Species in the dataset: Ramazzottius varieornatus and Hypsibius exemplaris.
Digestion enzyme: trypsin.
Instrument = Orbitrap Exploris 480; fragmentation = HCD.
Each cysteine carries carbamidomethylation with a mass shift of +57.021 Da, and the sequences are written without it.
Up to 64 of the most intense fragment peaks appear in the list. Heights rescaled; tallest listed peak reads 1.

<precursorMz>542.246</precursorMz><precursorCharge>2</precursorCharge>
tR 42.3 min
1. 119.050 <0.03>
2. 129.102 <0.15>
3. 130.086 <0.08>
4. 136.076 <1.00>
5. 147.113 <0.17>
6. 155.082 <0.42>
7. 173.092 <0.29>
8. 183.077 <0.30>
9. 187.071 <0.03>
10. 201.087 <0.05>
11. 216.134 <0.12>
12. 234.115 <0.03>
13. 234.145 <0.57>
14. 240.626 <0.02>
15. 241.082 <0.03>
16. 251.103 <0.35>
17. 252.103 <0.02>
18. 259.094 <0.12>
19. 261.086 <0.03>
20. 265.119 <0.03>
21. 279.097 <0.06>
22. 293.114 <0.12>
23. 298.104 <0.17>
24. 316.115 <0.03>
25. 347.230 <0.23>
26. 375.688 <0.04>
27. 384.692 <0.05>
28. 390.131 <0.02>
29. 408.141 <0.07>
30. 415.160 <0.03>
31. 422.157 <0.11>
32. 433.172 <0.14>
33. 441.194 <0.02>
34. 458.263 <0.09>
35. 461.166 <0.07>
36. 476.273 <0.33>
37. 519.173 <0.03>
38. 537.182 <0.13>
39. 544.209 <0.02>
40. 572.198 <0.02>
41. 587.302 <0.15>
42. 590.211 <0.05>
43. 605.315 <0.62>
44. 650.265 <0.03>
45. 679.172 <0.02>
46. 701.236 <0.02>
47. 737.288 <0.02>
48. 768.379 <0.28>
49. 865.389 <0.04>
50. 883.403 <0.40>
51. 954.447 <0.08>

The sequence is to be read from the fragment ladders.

A precursor at m/z 542.246 with charge 2+ means a neutral mass of 1082.477 Da.

y ladder from the C-terminus, baseline water + proton = 19.018:
y1 147.113: +128.095 = K
y2 234.145: +87.032 = S
y3 347.230: +113.085 = L/I
y4 476.273: +129.043 = E
y5 605.315: +129.042 = E
y6 768.379: +163.064 = Y
y7 883.403: +115.024 = D
y8 954.447: +71.044 = A
End of the y ladder to MH+: 129.04 = E

b ions in order from the N-terminus, measured from a proton (1.007):
b2 201.087: +200.080 = a gap, perhaps A + E
b3 316.115: +115.028 = D

The sequence assigned to this spectrum is EADYEEISK, and its computed mass is 1082.477 Da. The steps do not tell L from I, so the letters chosen there are not shown by the ladders.

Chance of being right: 99%
Fragment matches: y1-H2O = 129.102, y1-NH3 = 130.086, imm(Y) = 136.076, y1 = 147.113, a2 = 173.092, b2-H2O = 183.077, internal-AD = 187.071, b2 = 201.087, y2-H2O = 216.134, y2 = 234.145, internal-EE-H2O = 241.082, internal-DY-CO = 251.103, internal-EE = 259.094, internal-YE-CO = 265.119, internal-DY = 279.097, internal-YE = 293.114, b3-H2O = 298.104, b3 = 316.115, y3 = 347.230, y6-H2O++ = 375.688, y6++ = 384.692, internal-DYE-H2O = 390.131, internal-DYE = 408.141, internal-YEE = 422.157, y4-H2O = 458.263, b4-H2O = 461.166, y4 = 476.273, internal-DYEE = 537.182, y5-H2O = 587.302, b5-H2O = 590.211, y5 = 605.315, y6 = 768.379, y7-H2O = 865.389, y7 = 883.403, y8 = 954.447